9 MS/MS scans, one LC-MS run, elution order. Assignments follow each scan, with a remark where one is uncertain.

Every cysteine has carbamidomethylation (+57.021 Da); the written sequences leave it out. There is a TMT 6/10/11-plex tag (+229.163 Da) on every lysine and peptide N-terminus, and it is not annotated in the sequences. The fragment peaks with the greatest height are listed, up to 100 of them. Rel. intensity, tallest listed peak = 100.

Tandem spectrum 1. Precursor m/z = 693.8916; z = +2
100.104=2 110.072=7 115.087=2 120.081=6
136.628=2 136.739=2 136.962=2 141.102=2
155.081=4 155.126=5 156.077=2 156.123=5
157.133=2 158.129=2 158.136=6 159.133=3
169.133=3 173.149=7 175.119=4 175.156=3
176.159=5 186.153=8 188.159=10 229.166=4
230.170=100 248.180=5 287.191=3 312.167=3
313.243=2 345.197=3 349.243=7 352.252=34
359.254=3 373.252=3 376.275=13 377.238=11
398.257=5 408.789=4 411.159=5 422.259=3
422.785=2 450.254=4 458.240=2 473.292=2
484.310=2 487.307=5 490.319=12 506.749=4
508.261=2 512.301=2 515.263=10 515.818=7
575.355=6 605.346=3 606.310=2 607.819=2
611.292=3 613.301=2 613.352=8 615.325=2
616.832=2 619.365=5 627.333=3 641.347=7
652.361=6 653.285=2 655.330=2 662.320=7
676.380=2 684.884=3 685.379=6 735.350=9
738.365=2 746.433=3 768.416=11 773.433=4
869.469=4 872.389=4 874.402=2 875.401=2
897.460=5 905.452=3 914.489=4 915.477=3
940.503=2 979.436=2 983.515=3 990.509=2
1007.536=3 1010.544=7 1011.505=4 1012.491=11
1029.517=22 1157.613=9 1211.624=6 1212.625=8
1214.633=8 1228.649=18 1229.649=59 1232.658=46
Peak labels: 230.17 = whole tag, 376.28 = y1, 490.32 = b2, 377.24 = b1, 613.35 = a3, 641.35 = b3, 1010.54 = y6, 349.24 = a1, 685.38 = precursor-NH3 2+, 120.08 = Imm-F, 897.46 = b5, 1011.51 = b6, 869.47 = a5, 359.25 = y1-NH3, 983.52 = a6, 684.88 = precursor-H2O 2+, 746.43 = y4, 473.29 = y2-NH3
Rank 1: FLEQQNK, carrying a sodium ion in place of a proton (+21.982 Da) at an undetermined site
How sure: 0.30
Alternatives: none
Precursor neutral mass: 1385.769 Da

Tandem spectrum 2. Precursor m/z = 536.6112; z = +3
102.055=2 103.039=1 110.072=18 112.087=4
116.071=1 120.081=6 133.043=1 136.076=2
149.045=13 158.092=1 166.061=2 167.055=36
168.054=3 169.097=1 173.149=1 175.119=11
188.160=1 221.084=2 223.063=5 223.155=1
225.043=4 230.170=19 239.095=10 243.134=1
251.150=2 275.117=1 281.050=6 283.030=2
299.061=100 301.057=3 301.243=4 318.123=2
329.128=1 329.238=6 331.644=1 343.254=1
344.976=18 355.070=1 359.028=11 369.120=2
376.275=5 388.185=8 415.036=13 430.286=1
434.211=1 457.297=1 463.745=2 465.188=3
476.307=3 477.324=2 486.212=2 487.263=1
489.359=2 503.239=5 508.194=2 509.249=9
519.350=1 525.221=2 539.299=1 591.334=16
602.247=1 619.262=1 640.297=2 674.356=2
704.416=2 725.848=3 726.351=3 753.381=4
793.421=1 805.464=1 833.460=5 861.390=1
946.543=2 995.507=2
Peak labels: nothing assigned
Rank 1: none found
Precursor neutral mass: 1606.812 Da

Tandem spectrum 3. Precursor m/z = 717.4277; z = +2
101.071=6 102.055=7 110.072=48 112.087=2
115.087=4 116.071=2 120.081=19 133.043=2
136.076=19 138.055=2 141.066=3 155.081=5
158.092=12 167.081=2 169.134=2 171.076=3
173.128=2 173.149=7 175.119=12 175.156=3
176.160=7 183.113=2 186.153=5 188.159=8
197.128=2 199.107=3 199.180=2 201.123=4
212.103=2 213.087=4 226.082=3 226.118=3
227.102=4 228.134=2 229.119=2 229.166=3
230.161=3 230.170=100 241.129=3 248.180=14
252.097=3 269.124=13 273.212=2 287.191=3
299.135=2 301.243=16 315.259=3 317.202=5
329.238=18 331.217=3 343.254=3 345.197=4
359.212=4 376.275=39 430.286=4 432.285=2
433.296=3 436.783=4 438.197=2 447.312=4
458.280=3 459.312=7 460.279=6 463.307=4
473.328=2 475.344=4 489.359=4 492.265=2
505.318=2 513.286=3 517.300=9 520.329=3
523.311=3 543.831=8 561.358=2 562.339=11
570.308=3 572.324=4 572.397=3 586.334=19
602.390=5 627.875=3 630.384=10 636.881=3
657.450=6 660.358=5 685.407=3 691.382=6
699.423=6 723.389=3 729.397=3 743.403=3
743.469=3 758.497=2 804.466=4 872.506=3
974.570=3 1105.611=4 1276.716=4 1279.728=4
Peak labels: 230.17 = whole tag, 376.28 = y1, 329.24 = b1, 301.24 = a1, 562.34 = y3, 630.38 = b4, 517.30 = b3, 102.06 = Imm-E, 691.38 = y4, 460.28 = b2, 602.39 = a4, 804.47 = y5, 1105.61 = y8, 743.47 = b5, 872.51 = b6, 974.57 = y7, 505.32 = y2, 432.29 = a2
Rank 1: VMGLIEGQ[Deamidated]K
How sure: 0.99
Alternatives: none
Mods: deamidation on Q8
Calculated monoisotopic mass: 1432.8365 Da
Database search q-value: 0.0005
Taxon: Homo sapiens
Precursor neutral mass: 1432.841 Da

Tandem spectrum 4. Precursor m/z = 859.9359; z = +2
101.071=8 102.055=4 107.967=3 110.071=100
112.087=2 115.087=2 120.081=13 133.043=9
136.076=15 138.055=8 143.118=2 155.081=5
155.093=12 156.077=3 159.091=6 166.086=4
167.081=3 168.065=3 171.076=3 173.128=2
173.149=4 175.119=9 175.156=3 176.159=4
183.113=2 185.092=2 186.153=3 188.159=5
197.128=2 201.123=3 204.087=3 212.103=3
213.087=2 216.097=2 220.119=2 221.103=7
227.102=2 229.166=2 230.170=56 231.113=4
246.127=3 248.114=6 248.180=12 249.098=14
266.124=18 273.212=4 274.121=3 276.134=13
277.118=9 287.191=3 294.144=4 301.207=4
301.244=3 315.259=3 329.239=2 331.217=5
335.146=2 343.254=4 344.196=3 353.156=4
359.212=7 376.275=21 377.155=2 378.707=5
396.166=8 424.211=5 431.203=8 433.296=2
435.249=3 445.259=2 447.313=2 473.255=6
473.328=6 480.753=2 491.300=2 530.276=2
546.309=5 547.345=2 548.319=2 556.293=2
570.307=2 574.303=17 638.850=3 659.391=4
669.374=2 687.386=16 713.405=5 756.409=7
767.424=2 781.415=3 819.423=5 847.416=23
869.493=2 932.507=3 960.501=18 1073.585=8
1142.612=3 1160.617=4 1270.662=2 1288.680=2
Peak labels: 110.07 = Imm-H, 230.17 = whole tag, 847.42 = b5, 960.50 = b6, 574.30 = b3, 687.39 = b4, 276.13 = y2-H2O, 120.08 = Imm-F, 133.04 = Imm-C(cam), 277.12 = y2-NH3, 431.20 = y3, 101.07 = Imm-Q, 1073.59 = b7, 359.21 = b1, 473.26 = b2, 331.22 = a1, 819.42 = a5, 546.31 = a3, 294.14 = y2, 166.09 = y1, 1160.62 = b8, 659.39 = a4, 102.06 = Imm-E, 353.16 = SQH internal, 932.51 = a6, 1142.61 = b8-H2O, 335.15 = SQH-H2O internal, 445.26 = a2, 1288.68 = b9, 1270.66 = b9-H2O, 556.29 = b3-H2O, 669.37 = b4-H2O
Rank 1: ENTICLLSQHQF
How sure: 0.99
Alternatives: none
Mods: only the fixed ones
Calculated monoisotopic mass: 1717.8660 Da
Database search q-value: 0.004
Taxon: Homo sapiens
Precursor neutral mass: 1717.857 Da
Termini: one end was not made by the enzyme

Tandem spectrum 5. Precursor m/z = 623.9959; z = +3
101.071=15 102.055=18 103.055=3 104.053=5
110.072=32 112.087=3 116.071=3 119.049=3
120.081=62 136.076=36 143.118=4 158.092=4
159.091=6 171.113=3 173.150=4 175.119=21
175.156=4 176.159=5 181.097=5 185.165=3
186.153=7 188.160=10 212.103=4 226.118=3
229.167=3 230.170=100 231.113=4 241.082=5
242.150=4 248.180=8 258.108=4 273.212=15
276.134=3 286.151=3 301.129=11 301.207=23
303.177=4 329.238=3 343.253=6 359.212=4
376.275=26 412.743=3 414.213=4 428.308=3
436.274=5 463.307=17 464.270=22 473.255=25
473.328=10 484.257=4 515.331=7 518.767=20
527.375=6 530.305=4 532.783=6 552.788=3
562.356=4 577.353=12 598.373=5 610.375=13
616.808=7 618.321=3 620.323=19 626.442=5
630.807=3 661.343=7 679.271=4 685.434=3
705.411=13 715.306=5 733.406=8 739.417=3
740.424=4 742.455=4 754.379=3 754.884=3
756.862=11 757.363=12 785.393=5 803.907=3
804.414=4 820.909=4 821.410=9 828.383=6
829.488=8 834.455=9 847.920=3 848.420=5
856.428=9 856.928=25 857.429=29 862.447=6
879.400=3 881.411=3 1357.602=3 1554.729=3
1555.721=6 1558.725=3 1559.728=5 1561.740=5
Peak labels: 230.17 = whole tag, 120.08 = Imm-F, 136.08 = Imm-Y, 376.28 = y1, 301.21 = b1, 464.27 = b2, 518.77 = y6 2+, 102.06 = Imm-E, 463.31 = y2, 101.07 = Imm-Q, 273.21 = a1, 610.38 = y3, 705.41 = b4, 577.35 = b3, 834.46 = b5, 785.39 = y10 2+, 436.27 = a2, 618.32 = precursor-NH3 3+
Rank 1: AYIQEFQEFSK, carrying a sodium ion in place of a proton (+21.982 Da) at an undetermined site
How sure: 0.90
Alternatives: none
Taxon: Homo sapiens
Precursor neutral mass: 1868.966 Da

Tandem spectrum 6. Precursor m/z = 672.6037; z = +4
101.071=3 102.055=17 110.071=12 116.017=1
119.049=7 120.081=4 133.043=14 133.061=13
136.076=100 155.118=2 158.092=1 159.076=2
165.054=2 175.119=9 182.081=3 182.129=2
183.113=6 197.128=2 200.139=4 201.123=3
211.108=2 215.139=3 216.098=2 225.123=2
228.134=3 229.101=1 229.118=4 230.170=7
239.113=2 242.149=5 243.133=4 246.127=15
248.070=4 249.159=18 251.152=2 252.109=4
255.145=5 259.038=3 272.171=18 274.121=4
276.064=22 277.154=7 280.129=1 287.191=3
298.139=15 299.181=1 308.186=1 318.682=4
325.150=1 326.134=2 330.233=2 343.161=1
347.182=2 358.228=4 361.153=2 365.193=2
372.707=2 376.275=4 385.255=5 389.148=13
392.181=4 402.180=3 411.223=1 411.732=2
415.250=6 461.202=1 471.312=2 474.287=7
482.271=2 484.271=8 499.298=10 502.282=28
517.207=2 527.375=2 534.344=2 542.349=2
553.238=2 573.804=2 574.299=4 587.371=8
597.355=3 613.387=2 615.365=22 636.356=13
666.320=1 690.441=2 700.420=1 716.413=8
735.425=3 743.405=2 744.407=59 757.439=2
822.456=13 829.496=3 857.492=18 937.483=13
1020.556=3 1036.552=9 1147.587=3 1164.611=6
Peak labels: 136.08 = Imm-Y, 744.41 = b6, 502.28 = b4, 615.37 = b5, 276.06 = DC internal, 857.49 = b7, 272.17 = y2, 249.16 = LY-CO internal, 102.06 = Imm-E, 246.13 = CI-CO internal, 133.04 = Imm-C(cam), 937.48 = y8, 389.15 = LDC internal, 822.46 = y7, 636.36 = y5, 110.07 = Imm-H, 499.30 = y4, 1036.55 = y9, 175.12 = y1, 716.41 = a6, 587.37 = a5, 484.27 = b4-H2O, 277.15 = LY internal, 230.17 = whole tag, 474.29 = a4, 1164.61 = y10, 183.11 = SL-H2O internal, 415.25 = b3, 385.26 = y3, 242.15 = IQ internal, 255.15 = y2-NH3, 274.12 = CI internal, 574.30 = y10-NH3 2+, 252.11 = HN internal, 248.07 = DC-CO internal, 200.14 = QV-CO internal, 243.13 = LE internal, 229.12 = LD internal, 392.18 = YLD internal, 358.23 = b2, 318.68 = y5 2+, 101.07 = Imm-Q, 402.18 = CIQ internal, 735.43 = y6, 1020.56 = b8, 829.50 = a7, 228.13 = QV internal, 215.14 = LE-CO internal, 201.12 = SL internal, 1147.59 = y10-NH3, 287.19 = b1, 597.36 = b5-H2O, 573.80 = y10-H2O 2+, 365.19 = HNL internal, 330.23 = a2, 517.21 = DCIQ internal, 216.10 = AGS internal, 482.27 = y4-NH3, 225.12 = LE-H2O internal, 411.73 = y7 2+, 343.16 = QVD internal, 158.09 = y1-NH3
Rank 1: GAGSLELYLDCIQVDSVHNLPR at M+2
How sure: 0.99
Alternatives: none
Mods: only the fixed ones
Calculated monoisotopic mass: 2684.3795 Da
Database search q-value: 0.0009
Taxon: Homo sapiens
Precursor neutral mass: 2686.386 Da (M+2 peak)

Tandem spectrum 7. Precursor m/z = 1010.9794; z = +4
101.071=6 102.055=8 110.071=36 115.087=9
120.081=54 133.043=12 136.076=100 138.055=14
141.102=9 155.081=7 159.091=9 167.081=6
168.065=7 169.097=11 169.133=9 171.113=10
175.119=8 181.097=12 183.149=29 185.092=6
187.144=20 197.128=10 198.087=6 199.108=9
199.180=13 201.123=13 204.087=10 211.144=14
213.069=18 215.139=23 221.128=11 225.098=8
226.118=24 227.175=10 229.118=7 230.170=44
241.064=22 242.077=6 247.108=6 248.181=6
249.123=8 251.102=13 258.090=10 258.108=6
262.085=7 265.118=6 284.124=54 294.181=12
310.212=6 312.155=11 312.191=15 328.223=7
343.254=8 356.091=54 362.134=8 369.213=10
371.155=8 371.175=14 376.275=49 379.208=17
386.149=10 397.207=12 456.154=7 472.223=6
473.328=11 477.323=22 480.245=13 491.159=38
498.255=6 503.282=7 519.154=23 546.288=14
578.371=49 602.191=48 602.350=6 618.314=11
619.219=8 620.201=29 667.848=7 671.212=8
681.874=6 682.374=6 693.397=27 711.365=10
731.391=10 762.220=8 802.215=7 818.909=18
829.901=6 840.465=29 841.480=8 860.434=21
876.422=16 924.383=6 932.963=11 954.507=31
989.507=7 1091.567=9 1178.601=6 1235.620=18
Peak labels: 120.08 = Imm-F, 230.17 = whole tag, 954.51 = y8, 860.43 = b5, 379.21 = y3, 133.04 = Imm-C(cam), 731.39 = b4, 159.09 = Imm-W, 102.06 = Imm-E, 175.12 = y1, 503.28 = b2, 101.07 = Imm-Q, 602.35 = b3, 682.37 = y12 2+ iso1, 681.87 = y12 2+
Rank 1: SWVEEPCESIN[Deamidated]EPQCPAGFETPPTLLFSLDGFR at M+1
How sure: 0.40
Alternatives: SWVEEPCESINEPQ[Deamidated]CPAGFETPPTLLFSLDGFR at M+1 - 0.10
Precursor neutral mass: 4039.888 Da (M+1 peak)

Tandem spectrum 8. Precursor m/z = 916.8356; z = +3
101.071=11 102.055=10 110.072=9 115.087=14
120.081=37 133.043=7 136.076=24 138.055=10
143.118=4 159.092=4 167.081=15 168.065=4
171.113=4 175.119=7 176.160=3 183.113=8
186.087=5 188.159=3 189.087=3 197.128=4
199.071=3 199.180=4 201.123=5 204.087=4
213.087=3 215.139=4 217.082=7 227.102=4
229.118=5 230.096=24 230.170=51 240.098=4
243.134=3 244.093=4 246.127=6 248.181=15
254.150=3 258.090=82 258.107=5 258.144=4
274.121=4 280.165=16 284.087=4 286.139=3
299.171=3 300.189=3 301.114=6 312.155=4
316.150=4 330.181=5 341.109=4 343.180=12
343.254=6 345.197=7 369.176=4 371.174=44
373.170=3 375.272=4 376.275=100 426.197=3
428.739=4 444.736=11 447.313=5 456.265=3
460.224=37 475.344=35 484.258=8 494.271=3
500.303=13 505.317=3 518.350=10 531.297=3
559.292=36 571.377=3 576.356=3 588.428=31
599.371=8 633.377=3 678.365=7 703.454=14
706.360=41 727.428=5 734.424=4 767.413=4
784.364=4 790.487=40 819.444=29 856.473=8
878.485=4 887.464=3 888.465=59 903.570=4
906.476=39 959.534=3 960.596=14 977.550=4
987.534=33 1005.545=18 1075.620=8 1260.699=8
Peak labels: 376.28 = y1, 258.09 = PC internal, 888.47 = b6-H2O, 230.17 = whole tag, 371.17 = PCI internal, 706.36 = b4, 790.49 = y5, 906.48 = b6, 460.22 = b2, 120.08 = Imm-F, 559.29 = b3, 475.34 = y2, 987.53 = b7-H2O, 588.43 = y3, 819.44 = b5, 230.10 = PC-CO internal, 1005.55 = b7, 960.60 = y7, 703.45 = y4, 101.07 = Imm-Q, 1260.70 = y10, 183.11 = LS-H2O internal, 484.26 = PCIL internal, 1075.62 = y8, 345.20 = b1, 678.37 = a4, 133.04 = Imm-C(cam), 301.11 = GQN[Deamidated] internal, 246.13 = CI-CO internal, 201.12 = LS internal, 229.12 = DL internal, 186.09 = GQ internal, 903.57 = y6, 171.11 = LG internal, 977.55 = a7, 274.12 = CI internal, 197.13 = VP internal, 878.49 = a6, 143.12 = LG-CO internal, 244.09 = QN[Deamidated] internal, 316.15 = ISD internal, 258.14 = GIS internal, 531.30 = a3, 299.17 = LGQ internal, 286.14 = N[Deamidated]GI internal, 300.19 = LSV internal, 373.17 = N[Deamidated]GIS internal
Rank 1: DDVFLSVPCILGQN[Deamidated]GISDLVK
How sure: 0.99
Alternatives: none
Mods: deamidation on N14
Calculated monoisotopic mass: 2747.4821 Da
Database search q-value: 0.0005
Taxon: Homo sapiens
Precursor neutral mass: 2747.485 Da

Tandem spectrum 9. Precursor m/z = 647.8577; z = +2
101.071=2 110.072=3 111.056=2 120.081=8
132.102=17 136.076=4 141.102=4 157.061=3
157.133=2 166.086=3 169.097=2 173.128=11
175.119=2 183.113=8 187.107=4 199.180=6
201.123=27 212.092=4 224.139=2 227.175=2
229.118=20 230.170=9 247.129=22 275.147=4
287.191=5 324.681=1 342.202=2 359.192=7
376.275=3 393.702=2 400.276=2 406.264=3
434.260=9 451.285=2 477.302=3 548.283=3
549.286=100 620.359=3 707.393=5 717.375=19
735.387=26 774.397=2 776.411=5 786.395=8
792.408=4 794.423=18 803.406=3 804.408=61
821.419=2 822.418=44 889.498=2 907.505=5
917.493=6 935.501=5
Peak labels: 549.29 = b3, 804.41 = b6-H2O, 822.42 = b6, 201.12 = SI internal, 735.39 = b5, 247.13 = y2, 229.12 = y2-H2O, 717.38 = b5-H2O, 794.42 = a6, 132.10 = y1, 173.13 = SI-CO internal, 230.17 = whole tag, 434.26 = b2, 183.11 = SI-H2O internal, 120.08 = Imm-F, 917.49 = b7-H2O, 199.18 = IL-CO internal, 907.51 = a7, 935.50 = b7, 287.19 = b1, 707.39 = a5, 187.11 = VS internal, 406.26 = a2, 227.18 = IL internal, 342.20 = y3-H2O, 169.10 = VS-H2O internal
Rank 1: GFDVSSILDL
How sure: 0.99
Alternatives: none
Mods: only the fixed ones
Calculated monoisotopic mass: 1293.7019 Da
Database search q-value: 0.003
Taxon: Homo sapiens
Precursor neutral mass: 1293.701 Da
Termini: one end was not made by the enzyme

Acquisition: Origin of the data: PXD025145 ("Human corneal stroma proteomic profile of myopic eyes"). The sample material stems from Homo sapiens. Sample details: run type: fraction series; material: corneal stroma tissue (surgical lenticule); clinical group: myopia; tmt channels: low myopia (3 pools) and high myopia (3 pools); fraction: fraction 8. The digestion used trypsin. Precursors were fragmented using HCD; instrument: Q Exactive.